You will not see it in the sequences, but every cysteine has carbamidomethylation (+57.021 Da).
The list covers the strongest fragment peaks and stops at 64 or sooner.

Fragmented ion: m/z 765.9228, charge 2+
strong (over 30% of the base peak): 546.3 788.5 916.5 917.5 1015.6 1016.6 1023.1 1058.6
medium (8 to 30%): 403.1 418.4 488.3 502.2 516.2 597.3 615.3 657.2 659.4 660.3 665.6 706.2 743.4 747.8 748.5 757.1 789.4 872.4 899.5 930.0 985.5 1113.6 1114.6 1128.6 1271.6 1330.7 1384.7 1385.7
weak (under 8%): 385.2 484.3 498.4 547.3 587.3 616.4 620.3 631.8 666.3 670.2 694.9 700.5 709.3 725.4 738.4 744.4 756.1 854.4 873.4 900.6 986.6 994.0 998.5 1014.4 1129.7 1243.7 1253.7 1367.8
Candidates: {"ISSDIVQEIQSAIK": "very strong"}
Chemical formula: C66H115N17O24
Calculated monoisotopic mass: 1529.8301 Da
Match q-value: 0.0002
Precursor neutral mass: 1529.831 Da
Fragment ions: 1015.6 [y9], 916.5 [y8], 1016.6 [y9 13C], 917.5 [y8 13C], 788.5 [y7], 546.3 [y5], 418.4 [y4], 757.1 [parent-H2O 2+], 659.4 [y6], 1113.6 [b10], 516.2 [b5], 1384.7 [b13], 615.3 [b6], 985.5 [b9], 403.1 [b4], 743.4 [b7], 872.4 [b8], 899.5 [y8-NH3], 1128.6 [y10], 789.4 [y7 13C], 1385.7 [b13 13C], 1271.6 [b12], 1330.7 [y12], 660.3 [y6 13C], 597.3 [b6-H2O], 488.3 [a5], 1114.6 [b10 13C], 616.4 [b6 13C], 1243.7 [y11], 725.4 [b7-H2O], 998.5 [y9-NH3], 587.3 [a6], 744.4 [b7 13C], 1129.7 [y10 13C], 854.4 [b8-H2O], 547.3 [y5 13C], 986.6 [b9 13C], 498.4 [b5-H2O], 1367.8 [b13-NH3], 900.6 [y8-NH3 13C], 1253.7 [b12-H2O], 873.4 [b8 13C], 385.2 [b4-H2O], 709.3 [y13 2+]

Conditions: Sample from Ceratopteris richardii. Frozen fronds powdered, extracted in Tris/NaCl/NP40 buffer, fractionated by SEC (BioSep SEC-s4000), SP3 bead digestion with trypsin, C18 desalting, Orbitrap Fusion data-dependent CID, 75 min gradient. Peptides were generated by digestion with trypsin. Measurements were performed with Orbitrap Fusion as the instrument. Fragment m/z values are accurate only to about 0.5.